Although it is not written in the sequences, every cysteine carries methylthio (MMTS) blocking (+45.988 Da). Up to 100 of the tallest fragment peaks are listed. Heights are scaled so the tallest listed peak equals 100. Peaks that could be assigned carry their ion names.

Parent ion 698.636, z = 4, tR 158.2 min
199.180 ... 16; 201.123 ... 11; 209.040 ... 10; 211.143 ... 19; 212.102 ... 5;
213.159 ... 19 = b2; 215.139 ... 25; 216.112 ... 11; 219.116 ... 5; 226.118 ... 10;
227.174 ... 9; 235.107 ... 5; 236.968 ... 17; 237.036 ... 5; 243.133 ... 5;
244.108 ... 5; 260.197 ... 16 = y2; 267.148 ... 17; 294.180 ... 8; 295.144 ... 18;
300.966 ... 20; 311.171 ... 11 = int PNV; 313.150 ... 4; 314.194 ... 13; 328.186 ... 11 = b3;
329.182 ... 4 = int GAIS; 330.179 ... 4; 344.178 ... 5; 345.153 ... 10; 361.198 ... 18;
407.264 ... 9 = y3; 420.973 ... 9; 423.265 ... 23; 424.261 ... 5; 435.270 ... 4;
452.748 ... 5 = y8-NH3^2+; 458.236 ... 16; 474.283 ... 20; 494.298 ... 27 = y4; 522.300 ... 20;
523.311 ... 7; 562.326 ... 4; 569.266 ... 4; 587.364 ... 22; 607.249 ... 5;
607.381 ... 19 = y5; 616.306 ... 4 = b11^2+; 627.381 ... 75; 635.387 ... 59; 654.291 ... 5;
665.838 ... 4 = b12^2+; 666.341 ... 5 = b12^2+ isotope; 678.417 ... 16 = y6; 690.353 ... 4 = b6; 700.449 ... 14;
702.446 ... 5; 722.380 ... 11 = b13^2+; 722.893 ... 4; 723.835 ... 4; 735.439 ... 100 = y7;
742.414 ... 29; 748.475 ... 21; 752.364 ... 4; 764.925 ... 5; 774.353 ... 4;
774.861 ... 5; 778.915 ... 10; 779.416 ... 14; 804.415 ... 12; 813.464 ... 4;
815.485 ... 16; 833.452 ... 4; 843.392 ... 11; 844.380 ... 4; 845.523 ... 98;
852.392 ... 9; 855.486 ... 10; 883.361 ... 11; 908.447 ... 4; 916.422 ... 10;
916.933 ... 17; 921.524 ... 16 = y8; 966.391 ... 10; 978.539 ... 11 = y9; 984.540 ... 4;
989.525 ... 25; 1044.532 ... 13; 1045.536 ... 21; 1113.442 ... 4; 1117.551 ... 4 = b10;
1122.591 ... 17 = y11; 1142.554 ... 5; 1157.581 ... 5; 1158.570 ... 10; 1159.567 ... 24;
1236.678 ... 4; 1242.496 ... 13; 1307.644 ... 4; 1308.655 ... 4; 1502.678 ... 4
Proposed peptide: VIDPQHSDKPNVLILGSGWGAISFLK, confident, 99%
Modified residues: none; Chemical formula: C129H203N33O36; Protein: Rotenone-insensitive NADH-ubiquinone oxidoreductase, mitochondrial (NDI1, P32340); Position in protein: 45-70; Species: Saccharomyces cerevisiae; Order not fixed by the main ion series: V1-I2, P4-H6, S7-P10, G16-S17, L25-K26

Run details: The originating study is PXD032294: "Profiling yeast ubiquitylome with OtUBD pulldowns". This one is from Saccharomyces cerevisiae. The sample: material: whole cell lysate, affinity pulldown eluate; medium: YPD; time: mid-exponential phase. Digestion protease: trypsin. The measurements were made on Q Exactive.